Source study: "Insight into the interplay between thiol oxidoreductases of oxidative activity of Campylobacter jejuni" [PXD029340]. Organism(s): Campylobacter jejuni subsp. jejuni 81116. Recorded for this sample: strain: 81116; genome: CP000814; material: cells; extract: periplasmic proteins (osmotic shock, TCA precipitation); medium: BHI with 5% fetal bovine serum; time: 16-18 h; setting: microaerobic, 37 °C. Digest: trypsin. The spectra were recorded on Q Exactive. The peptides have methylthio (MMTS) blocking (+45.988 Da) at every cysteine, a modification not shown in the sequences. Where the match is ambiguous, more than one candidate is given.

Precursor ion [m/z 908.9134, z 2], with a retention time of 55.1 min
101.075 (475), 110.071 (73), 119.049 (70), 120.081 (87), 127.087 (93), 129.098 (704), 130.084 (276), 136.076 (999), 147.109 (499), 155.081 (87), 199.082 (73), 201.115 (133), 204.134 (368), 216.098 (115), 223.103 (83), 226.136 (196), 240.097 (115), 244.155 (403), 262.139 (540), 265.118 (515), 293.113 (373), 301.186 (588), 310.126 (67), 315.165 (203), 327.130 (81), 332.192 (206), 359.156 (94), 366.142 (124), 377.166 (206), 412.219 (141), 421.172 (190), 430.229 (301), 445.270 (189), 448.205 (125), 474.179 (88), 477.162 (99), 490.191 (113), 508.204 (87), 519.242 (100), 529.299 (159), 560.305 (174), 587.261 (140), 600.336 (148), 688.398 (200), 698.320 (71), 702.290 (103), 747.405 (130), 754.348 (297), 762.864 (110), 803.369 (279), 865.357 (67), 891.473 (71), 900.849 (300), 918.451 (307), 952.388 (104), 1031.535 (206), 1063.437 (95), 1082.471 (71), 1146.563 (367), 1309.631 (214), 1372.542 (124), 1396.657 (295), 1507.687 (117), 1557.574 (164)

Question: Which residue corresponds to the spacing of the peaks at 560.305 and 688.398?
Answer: The two peaks differ by 128.093; this matches lysine (K), residue mass 128.095.

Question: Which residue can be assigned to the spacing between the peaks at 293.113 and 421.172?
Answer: The match is glutamine (Q): gap 128.059, residue mass 128.059.

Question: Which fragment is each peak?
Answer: 204.134 -> y2 | 332.192 -> y3 | 560.305 -> y5 | 688.398 -> y6 | 918.451 -> y8 | 1031.535 -> y9 | 1146.563 -> y10 | 1309.631 -> y11 | 1396.657 -> y12 | 762.864 -> y13(2+) | 293.113 -> b2 | 421.172 -> b3 | 508.204 -> b4 | 1372.542 -> b11 | 130.084 -> y1-NH3 | 315.165 -> y3-NH3 | 1507.687 -> y13-NH3 | 754.348 -> y13-NH3(2+) | 490.191 -> b4-H2O | 265.118 -> a2 | 216.098 -> internal-QS | 359.156 -> internal-DDK | 474.179 -> internal-DDKD | 136.076 -> imm Y

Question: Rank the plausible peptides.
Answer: YEQSYDIDDKDIQGK - confident, 99%

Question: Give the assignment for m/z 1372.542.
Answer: Peak at m/z 1372.542, assigned b11: the first 11 residues (YEQSYDIDDKD), charge 1+.

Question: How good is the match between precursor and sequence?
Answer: A theoretical m/z of 908.9154 puts the error at -2.2 ppm.

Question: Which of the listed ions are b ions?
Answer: b2, b3, b4 and b11.

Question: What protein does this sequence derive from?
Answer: succinate dehydrogenase (CHQ01_02835, A0A5T2BPV7), residues 14 to 28 (other genes whose proteins hold it: 23).